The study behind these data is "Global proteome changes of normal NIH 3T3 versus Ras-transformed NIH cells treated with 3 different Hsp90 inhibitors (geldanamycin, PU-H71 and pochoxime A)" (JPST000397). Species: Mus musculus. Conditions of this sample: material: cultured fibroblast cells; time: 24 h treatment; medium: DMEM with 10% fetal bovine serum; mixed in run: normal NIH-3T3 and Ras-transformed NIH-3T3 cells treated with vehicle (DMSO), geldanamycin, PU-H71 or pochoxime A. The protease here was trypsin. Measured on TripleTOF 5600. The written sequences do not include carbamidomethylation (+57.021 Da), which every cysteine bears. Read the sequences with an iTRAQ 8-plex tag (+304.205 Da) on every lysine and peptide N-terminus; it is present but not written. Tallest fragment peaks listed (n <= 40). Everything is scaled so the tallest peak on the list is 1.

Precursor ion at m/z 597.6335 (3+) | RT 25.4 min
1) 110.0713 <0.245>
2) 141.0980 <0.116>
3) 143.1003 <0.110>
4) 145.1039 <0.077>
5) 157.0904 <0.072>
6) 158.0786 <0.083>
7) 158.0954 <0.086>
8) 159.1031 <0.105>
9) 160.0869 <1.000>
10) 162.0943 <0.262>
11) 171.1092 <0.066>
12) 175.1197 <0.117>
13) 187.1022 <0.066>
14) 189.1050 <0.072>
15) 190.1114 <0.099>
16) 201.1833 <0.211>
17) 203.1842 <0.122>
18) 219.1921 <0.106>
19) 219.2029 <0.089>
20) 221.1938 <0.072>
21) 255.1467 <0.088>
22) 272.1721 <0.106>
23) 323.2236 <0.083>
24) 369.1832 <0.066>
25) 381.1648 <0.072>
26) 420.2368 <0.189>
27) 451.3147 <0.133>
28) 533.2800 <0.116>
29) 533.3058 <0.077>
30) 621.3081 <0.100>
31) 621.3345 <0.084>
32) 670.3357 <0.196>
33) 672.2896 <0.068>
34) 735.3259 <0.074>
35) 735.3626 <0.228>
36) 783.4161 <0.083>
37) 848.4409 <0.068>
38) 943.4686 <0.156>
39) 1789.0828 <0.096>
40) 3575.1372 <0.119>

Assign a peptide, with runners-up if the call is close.
DSNNLCLHFNPR
Match confidence: secure, 99%

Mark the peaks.
imm H = 110.0713; y1-NH3 = 158.0954; y1 = 175.1197; y2-NH3 = 255.1467; y2 = 272.1721; y3-NH3 = 369.1832; b1 = 420.2368; y4 = 533.2800; b3 = 621.3081; y5 = 670.3357; b4 = 735.3626; y6 = 783.4161; b5 = 848.4409; y7 = 943.4686

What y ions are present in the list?
y1, y2, y4, y5, y6 and y7.

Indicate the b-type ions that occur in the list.
b1, b3, b4 and b5.

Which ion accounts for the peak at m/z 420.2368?
Peak m/z 420.2368 -> b1: the first residue (D), charge 1+.